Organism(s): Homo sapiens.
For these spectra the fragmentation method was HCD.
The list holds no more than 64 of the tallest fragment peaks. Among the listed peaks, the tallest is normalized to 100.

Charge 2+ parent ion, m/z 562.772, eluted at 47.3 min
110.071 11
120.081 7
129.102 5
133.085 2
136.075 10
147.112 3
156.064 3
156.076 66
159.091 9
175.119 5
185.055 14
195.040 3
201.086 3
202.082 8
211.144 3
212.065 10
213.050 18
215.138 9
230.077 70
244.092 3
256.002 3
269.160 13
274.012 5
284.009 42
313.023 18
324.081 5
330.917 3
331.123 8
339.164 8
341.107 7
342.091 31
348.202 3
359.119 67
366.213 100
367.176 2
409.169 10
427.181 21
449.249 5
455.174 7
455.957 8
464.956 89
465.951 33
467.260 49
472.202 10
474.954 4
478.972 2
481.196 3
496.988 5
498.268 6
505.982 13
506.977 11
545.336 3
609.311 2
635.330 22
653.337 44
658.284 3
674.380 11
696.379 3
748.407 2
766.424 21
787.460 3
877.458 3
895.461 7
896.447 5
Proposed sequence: DNELWTPLH
Posterior probability: 99%
PTMs: none
Monoisotopic mass: 1123.5298 Da
Matched intensity: 62%
Bonds covered: 7 of 8
Protein match: Protein phosphatase 1 regulatory inhibitor subunit 16B (PPP1R16B, Q96T49)
Order taken from the database: D1-N2
Ion assignments:
156.076 y1 +H
269.160 y2 +L
366.213 y3 +P
467.260 y4 +T
653.337 y5 +W
766.424 y6 +L
895.461 y7 +E
230.077 b2 +DN
359.119 b3 +E
472.202 b4 +L
658.284 b5 +W
348.202 y3-H2O
449.249 y4-H2O
635.330 y5-H2O
748.407 y6-H2O
877.458 y7-H2O
212.065 b2-H2O
213.050 b2-NH3
341.107 b3-H2O
342.091 b3-NH3
455.174 b4-NH3
202.082 a2
331.123 a3
211.144 PL internal
244.092 NE internal
498.268 LWTP internal
110.071 imm H
159.091 imm W